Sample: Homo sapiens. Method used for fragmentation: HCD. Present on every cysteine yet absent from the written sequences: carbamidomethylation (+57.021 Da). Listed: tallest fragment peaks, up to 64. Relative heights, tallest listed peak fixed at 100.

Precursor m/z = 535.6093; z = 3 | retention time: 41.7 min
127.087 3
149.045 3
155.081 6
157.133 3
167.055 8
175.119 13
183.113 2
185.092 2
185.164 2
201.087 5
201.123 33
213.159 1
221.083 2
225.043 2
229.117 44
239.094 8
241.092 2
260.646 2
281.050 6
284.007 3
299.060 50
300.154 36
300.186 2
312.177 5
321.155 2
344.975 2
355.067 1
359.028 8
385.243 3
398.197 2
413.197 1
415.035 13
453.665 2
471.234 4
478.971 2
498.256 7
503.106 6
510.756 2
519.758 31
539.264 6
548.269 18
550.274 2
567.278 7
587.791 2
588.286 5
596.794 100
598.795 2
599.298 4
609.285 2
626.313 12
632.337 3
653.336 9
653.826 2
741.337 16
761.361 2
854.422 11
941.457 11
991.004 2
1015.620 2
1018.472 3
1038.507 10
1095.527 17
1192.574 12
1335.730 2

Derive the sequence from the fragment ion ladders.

Precursor m/z 535.6093 at 3+ works out to 1603.806 Da neutral mass.

Take water plus a proton (19.018) as the start and read the y series from the C-terminus:
y1 175.119: +156.101 = R
y2 312.177: +137.058 = H
y3 498.256: +186.079 = W
y4 626.313: +128.057 = Q
y5 741.337: +115.024 = D
y6 854.422: +113.085 = L/I
y7 941.457: +87.035 = S
y8 1038.507: +97.050 = P
y9 1095.527: +57.020 = G
y10 1192.574: +97.047 = P
Step from the last y ion to MH+: 412.24 = a stretch of undetermined residues

b fragments, read from the N-terminus, starting with one proton (1.007):
b2 229.117: +228.110 = possibly D + L/I, or E + V, or M + P
b3 300.154: +71.037 = A

Joining the ladders at b 300.154 and y 1192.574: 113.09 = L/I

These singly charged ions give only part of the sequence: {228.110}ALPGPSLDQWHR. Mass does not tell L from I, so L stands for either.

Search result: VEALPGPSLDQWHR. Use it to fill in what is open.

228.110 Da is VE, whose residues add up to 228.111.
The whole peptide comes to 1603.811 Da, against 1603.806 measured.

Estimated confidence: almost certain
Assignments: 175.119 y1; 312.177 y2; 498.256 y3; 626.313 y4; 741.337 y5; 854.422 y6; 941.457 y7; 471.234 y7 2+; 1038.507 y8; 519.758 y8 2+; 1095.527 y9; 548.269 y9 2+; 1192.574 y10; 596.794 y10 2+; 653.336 y11 2+; 229.117 b2; 300.154 b3; 609.285 y4-NH3; 510.756 y8-H2O 2+; 539.264 y9-H2O 2+; 587.791 y10-H2O 2+; 588.286 y10-NH3 2+; 201.123 a2; 127.087 internal PG-CO; 155.081 internal PG; 185.092 internal PS; 201.087 internal EA; 567.278 internal PGPSLD